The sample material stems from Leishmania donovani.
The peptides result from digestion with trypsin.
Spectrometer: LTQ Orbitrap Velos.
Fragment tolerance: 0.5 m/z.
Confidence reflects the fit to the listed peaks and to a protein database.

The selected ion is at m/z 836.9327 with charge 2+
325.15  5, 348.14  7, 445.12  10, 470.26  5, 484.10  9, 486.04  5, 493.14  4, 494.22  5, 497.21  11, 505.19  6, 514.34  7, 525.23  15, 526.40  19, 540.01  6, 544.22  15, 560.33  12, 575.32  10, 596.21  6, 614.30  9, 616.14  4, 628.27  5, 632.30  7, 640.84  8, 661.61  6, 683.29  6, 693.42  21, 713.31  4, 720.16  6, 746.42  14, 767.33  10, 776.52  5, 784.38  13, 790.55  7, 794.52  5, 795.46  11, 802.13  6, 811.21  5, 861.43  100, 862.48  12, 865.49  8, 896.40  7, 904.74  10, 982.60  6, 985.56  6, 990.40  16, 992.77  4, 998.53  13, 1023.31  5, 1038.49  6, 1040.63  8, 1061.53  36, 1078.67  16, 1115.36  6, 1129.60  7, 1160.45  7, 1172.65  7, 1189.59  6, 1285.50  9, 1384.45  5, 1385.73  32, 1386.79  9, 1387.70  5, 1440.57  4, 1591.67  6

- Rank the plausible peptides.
  1. GMVPVQAEPGYVGVNR	secure, 99%

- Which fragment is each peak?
  445.12 [y4], 544.22 [y5], 861.43 [y8], 990.40 [y9], 1061.53 [y10], 1189.59 [y11], 1385.73 [y13], 693.42 [y13 2+], 484.10 [b5], 683.29 [b7], 1285.50 [b13], 746.42 [y7-H2O], 784.38 [a8], 862.48 [y8 13C], 1386.79 [y13 13C]

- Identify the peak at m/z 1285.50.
  That peak, m/z 1285.50, is b13: the first 13 residues (GMVPVQAEPGYVG), charge 1+.

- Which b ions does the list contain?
  b5, b7 and b13.

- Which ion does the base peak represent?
  The identity of the m/z 861.43 peak is y8: the last 8 residues (PGYVGVNR), charge 1+.